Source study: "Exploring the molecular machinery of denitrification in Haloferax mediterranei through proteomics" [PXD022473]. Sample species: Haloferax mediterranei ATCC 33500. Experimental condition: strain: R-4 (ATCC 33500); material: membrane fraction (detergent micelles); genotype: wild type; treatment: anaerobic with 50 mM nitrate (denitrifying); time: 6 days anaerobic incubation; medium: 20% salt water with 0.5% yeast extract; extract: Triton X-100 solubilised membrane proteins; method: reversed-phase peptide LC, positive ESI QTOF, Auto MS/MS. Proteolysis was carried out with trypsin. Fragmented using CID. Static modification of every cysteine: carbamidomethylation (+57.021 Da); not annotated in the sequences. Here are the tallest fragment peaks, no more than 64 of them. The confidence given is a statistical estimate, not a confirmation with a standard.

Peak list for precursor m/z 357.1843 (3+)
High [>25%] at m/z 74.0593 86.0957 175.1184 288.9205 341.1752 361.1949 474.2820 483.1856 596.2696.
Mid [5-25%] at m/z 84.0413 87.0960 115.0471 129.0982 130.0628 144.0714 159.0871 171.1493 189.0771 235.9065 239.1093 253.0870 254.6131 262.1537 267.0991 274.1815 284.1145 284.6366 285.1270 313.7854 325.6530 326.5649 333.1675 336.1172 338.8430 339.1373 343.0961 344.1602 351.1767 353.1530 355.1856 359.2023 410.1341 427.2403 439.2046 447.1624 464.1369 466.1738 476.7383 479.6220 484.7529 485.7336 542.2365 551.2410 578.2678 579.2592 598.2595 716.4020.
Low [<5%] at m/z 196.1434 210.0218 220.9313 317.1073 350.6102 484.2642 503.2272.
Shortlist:
* TDHELIWR, 99%
Chemical formula: C48H72N14O14
Monoisotopic mass: 1068.5352 Da
Mass error: -3.9 ppm
Share of listed intensity explained: 41%
Backbone bonds with an ion: 7 of 7
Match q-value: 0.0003
Organism: Haloferax mediterranei
Precursor neutral mass: 1068.531 Da
Ions assigned:
Imm-L/I 86.0957
y(2) 361.1949
a(1) 74.0593
y(3) 474.2820
b(4) 483.1856
y(1) 175.1184
b(5) 596.2696
b(5)-H2O 578.2678
y(7) 2+ 484.7529
p-H2O 3+ 351.1767
b(6) 2+ 355.1856
y(6) 2+ 427.2403
y(5) 716.4020